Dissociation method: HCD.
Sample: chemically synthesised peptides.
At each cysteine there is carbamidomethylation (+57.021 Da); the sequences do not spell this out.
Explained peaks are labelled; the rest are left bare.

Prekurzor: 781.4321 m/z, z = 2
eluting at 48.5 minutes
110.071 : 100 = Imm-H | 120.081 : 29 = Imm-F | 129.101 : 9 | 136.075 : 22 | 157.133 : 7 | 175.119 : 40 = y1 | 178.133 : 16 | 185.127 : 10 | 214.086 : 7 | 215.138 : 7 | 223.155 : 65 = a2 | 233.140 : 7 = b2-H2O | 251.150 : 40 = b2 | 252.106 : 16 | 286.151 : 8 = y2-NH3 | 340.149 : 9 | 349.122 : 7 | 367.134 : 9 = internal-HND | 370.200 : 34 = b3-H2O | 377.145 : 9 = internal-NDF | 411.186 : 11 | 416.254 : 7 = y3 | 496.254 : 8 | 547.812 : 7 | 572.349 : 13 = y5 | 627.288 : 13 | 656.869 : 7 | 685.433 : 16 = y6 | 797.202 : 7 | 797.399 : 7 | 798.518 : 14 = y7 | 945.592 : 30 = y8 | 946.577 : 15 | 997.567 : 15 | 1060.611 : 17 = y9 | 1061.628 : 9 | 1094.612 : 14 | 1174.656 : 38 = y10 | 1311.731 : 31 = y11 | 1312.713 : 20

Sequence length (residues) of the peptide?
A total of 13 residues.

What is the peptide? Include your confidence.
HLHNDFLLGVLQR
Assignment confidence: 99%

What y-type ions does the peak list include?
y1, y3, y5, y6, y7, y8, y9, y10 and y11.

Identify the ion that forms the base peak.
The ion Imm-H accounts for m/z 110.071: the immonium ion of histidine.

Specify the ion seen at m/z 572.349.
m/z 572.349 represents y5, namely the last 5 residues (GVLQR), charge 1+.